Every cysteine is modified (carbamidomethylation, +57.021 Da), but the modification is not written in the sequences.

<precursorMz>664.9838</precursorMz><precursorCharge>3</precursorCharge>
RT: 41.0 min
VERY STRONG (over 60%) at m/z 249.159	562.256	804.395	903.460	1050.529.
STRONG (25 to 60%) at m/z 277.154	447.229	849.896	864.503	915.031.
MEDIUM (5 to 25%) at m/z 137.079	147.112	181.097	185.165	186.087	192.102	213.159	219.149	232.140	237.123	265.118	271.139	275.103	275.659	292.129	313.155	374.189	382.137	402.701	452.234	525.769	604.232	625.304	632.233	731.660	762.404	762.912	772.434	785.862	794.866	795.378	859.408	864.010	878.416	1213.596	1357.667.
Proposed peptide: IYQGSSGSYFVK(+114.04)DSQGR
P(correct): 0.99
Modified residues: a diglycine remnant of ubiquitin on K12; Share of listed intensity explained: 66%; Cleavages seen: 9 of 16; Protein: Phosphatidylinositol 4-kinase type 2-alpha (Pi4k2a, Q2TBE6); Precursor neutral mass: 1991.930 Da; Stretches of unproven order: I1-Y2, G4-S8, S14-Q15, G16-R17
Annotated peaks: 186.087 -> internal QG, 232.140 -> y2, 249.159 -> a2, 277.154 -> b2, 292.129 -> internal YQ, 402.701 -> y6++, 447.229 -> y4, 452.234 -> y7++, 525.769 -> y8++, 562.256 -> y5, 785.862 -> y14-H2O++, 794.866 -> y14++, 804.395 -> y6, 849.896 -> y15-H2O++, 903.460 -> y7, 1050.529 -> y8, 1213.596 -> y9

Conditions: In terms of species, the sample is from Mus musculus. Protease used: trypsin. Mass spectrometer: Q Exactive. Fragmentation method: HCD.